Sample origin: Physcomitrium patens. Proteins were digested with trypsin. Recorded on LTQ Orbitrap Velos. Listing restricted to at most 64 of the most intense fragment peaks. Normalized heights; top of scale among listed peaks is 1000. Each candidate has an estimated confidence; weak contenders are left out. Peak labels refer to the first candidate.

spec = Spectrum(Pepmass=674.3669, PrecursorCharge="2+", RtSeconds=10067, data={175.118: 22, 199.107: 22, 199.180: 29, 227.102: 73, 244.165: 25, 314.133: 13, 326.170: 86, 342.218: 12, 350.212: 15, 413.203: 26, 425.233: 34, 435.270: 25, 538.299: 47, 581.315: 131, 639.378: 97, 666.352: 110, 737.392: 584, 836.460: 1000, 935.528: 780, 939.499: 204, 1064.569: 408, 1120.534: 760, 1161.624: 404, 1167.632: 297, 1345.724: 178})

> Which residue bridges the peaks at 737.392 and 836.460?
Gap of 99.068 observed, consistent with residue mass 99.068 for valine (V).

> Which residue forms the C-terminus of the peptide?
Arginine, written R.

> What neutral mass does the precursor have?
1346.719 Da, obtained as 2 × (m/z − 1.00728).

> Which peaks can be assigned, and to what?
| m/z | ion |
|---|---|
| 175.118 | y1 +R |
| 538.299 | y4 +YTV |
| 666.352 | y5 +Q |
| 737.392 | y6 +A |
| 836.460 | y7 +V |
| 935.528 | y8 +V |
| 1064.569 | y9 +E |
| 1161.624 | y10 +P |
| 581.315 | y10^2 |
| 413.203 | b4 |
| 199.107 | int PE-CO |
| 227.102 | int PE |
| 314.133 | int SPE |
| 326.170 | int PEV |

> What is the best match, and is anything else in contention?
{"VSPEVVAQYTVR": 0.99}